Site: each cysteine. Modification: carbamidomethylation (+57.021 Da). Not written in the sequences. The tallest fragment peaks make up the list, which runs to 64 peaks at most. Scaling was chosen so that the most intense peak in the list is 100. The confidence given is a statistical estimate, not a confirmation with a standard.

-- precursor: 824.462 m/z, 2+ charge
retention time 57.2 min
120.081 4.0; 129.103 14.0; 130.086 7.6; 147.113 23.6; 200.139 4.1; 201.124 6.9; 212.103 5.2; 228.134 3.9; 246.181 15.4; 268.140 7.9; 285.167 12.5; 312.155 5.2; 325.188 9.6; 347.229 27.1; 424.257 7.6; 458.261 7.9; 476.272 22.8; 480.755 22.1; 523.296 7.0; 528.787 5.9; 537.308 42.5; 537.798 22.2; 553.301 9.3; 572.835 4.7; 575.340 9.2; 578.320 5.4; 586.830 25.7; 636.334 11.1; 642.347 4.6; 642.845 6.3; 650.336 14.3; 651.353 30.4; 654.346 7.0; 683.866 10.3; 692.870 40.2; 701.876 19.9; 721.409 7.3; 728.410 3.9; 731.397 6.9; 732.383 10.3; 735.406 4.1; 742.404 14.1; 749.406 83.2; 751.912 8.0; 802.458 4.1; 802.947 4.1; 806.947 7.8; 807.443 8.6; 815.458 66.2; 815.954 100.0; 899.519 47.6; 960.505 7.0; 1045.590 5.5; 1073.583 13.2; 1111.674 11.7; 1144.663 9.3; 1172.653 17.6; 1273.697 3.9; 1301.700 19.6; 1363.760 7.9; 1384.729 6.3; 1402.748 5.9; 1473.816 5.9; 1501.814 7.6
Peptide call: QRHDLVPNLVETVK
Match confidence: 99%
Other candidates: none
PTMs: none
Calculated mass: 1646.9104 Da
Observed mass: 1646.909 Da
Annotation: y1 147.11 | y2 246.18 | y3 347.23 | y4 476.27 | y5 575.34 | y8 899.52 | y10 1111.67 | y12 1363.76 | b2 285.17 | b5 650.34 | b6 749.41 | b8 960.51 | b8++ 480.76 | b9 1073.58 | b10 1172.65 | b10++ 586.83 | b11 1301.70 | b11++ 651.35 | b12 1402.75 | b12++ 701.88 | b13 1501.81 | y1-H2O 129.10 | y1-NH3 130.09 | y4-H2O 458.26 | b2-NH3 268.14 | b6-H2O 731.40 | b6-NH3 732.38 | b9-NH3++ 528.79 | b10-NH3++ 578.32 | b11-H2O++ 642.35 | b11-NH3++ 642.85 | b12-H2O 1384.73 | b12-H2O++ 692.87 | b13-H2O++ 742.40 | a6 721.41 | a9 1045.59 | a10 1144.66 | a11 1273.70 | a13 1473.82 | precursor-H2O++ 815.46 | precursor-NH3++ 815.95 | NL-CO internal 200.14 | TV internal 201.12 | PN internal 212.10 | NL internal 228.13 | PNL internal 325.19 | LVPN internal 424.26 | PNLVE internal 553.30 | PNLVET internal 654.35

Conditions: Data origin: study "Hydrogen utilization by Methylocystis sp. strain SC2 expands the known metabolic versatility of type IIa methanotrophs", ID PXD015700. The sample under study is from Methylocystis hydrogenophila. The sample: strain: SC2; material: cells. The sample was digested using trypsin. Acquisition instrument: Q Exactive.